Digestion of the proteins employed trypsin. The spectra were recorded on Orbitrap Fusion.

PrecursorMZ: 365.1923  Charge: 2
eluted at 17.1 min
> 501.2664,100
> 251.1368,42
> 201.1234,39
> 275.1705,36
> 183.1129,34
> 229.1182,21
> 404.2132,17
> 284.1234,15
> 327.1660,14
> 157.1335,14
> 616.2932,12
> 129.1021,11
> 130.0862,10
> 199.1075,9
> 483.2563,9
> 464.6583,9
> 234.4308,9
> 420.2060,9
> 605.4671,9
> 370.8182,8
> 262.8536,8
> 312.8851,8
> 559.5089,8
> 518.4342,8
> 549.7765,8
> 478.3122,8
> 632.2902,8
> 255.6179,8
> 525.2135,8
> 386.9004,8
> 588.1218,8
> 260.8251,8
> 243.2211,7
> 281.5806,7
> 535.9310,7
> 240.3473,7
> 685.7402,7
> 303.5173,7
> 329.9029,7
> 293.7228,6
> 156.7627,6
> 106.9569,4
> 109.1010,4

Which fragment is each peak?
- y5, 501.2664
- y5^2, 251.1368
- a2, 201.1234
- y3, 275.1705
- b2, 229.1182
- y4, 404.2132
- internal-PEG, 284.1234
- y6, 616.2932
- y1-H2O, 129.1021
- y1-NH3, 130.0862
- y5-H2O, 483.2563

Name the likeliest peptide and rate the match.
LDPEGAK (confidence 0.98)